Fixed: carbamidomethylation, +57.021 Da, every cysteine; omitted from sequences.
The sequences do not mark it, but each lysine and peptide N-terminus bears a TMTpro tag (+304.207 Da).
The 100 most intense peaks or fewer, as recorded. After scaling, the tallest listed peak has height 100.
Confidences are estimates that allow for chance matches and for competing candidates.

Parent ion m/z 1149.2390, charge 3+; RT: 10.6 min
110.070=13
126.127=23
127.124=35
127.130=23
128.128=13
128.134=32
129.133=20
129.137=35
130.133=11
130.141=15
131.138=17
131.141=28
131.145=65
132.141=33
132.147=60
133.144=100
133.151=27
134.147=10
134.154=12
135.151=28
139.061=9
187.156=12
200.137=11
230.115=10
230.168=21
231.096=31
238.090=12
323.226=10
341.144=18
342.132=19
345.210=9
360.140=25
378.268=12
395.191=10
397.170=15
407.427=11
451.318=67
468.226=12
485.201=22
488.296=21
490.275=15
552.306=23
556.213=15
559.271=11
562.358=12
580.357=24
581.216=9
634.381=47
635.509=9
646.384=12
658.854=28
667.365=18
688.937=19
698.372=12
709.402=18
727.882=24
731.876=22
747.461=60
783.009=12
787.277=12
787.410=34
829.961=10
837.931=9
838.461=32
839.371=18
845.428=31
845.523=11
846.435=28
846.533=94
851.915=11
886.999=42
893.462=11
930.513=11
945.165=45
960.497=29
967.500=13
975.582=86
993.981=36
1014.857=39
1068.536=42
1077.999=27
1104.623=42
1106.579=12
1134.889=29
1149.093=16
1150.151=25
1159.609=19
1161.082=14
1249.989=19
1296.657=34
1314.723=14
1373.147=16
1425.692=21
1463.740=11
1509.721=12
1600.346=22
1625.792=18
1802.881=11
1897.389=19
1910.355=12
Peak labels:
ion	m/z
y1 +K	451.318
y2 +E	580.357
y3 +E	709.402
y4 +E	838.461
y5 +E	967.500
y6 +T	1068.536
y8 +EV	1296.657
y9 +E	1425.692
y11 +VT	1625.792
b3 +ETV	634.381
b4 +I	747.461
b5 +V	846.533
b6 +E	975.582
b7 +E	1104.623
y2-H2O	562.358
y10-NH3	1509.721
b13-H2O	1802.881
internal TEE-H2O	342.132
internal TEE	360.140
tag reporter	126.127
tag reporter	127.124
tag reporter	127.130
tag reporter	128.128
tag reporter	128.134
tag reporter	129.133
tag reporter	129.137
tag reporter	130.133
tag reporter	130.141
tag reporter	131.138
tag reporter	131.141
tag reporter	131.145
tag reporter	132.141
tag reporter	132.147
tag reporter	133.144
tag reporter	133.151
tag reporter	134.147
tag reporter	134.154
tag reporter	135.151
Shortlist:
  ETVIVEEQTEETQVTEEVTEEEEK, confident
Modifications: only the fixed ones
Monoisotopic mass: 3444.7016 Da
Intensity explained: 53%
Bonds covered: 14 of 23
Neutral mass: 3444.695 Da
Residues whose order the peaks leave open: E1-V3, Q8-Q13, V14-T15, E17-V18

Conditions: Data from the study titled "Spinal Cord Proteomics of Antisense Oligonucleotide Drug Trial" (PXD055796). The sample was taken from Homo sapiens. Sample details: run type: fraction series; material: spinal cord tissue; extract: high-pH reversed-phase peptide fraction; fraction: 28. Proteins were proteolysed with trypsin. Instrument: Orbitrap Astral (fragmentation by HCD).